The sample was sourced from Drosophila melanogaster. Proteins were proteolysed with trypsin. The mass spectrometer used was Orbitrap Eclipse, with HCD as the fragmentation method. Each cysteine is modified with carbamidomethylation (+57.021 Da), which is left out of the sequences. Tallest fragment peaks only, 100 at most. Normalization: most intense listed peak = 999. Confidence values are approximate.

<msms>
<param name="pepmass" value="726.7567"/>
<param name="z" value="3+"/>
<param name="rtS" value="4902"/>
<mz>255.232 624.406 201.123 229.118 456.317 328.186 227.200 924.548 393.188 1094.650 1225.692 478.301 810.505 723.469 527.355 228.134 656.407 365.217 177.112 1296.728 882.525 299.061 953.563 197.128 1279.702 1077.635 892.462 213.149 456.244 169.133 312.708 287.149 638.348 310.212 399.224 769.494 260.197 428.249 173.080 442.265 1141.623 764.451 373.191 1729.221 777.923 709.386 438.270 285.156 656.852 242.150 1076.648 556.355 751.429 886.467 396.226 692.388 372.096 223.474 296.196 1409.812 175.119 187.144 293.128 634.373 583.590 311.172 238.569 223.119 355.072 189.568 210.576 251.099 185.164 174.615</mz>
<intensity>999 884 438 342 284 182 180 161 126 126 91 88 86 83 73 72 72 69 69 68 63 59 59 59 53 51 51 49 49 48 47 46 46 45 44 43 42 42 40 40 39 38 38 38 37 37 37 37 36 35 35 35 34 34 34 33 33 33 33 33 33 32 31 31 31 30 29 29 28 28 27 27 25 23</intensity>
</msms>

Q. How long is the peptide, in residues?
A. Its length is 22 residues.

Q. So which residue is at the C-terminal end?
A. The residue is lysine (K).

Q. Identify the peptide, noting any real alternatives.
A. DIVAGVTLLAMGINSVPAPVLK
P(correct): 99%

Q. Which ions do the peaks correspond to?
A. 624.406 = y6, 201.123 = a2, 229.118 = b2, 456.317 = y4, 328.186 = b3, 924.548 = y9, 1094.650 = y11, 1225.692 = y12, 478.301 = int(PAPVL), 810.505 = y8, 723.469 = y7, 527.355 = y5, 228.134 = int(IN), 365.217 = int(VPAP), 1296.728 = y13, 882.525 = b9, 953.563 = b10, 197.128 = int(VP), 1279.702 = y13-NH3, 1077.635 = y11-NH3, 456.244 = b5, 169.133 = int(VP-CO), 312.708 = y6++, 638.348 = b7-H2O, 310.212 = int(PVL), 399.224 = b4, 260.197 = y2, 428.249 = a5, 1141.623 = b12, 373.191 = int(LAMG), 285.156 = int(GIN), 1076.648 = y11-H2O, 751.429 = b8-H2O, 1409.812 = y14

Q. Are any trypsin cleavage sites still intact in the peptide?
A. No.

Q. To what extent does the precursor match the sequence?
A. By calculation the m/z is 726.7571, which means an error of -0.5 ppm.

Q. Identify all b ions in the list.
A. b2, b3, b4, b5, b9, b10 and b12.

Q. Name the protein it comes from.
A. RRP12-like protein (CG2691, Q9VYA7), residues 185 to 206 (other genes whose proteins hold it: 1).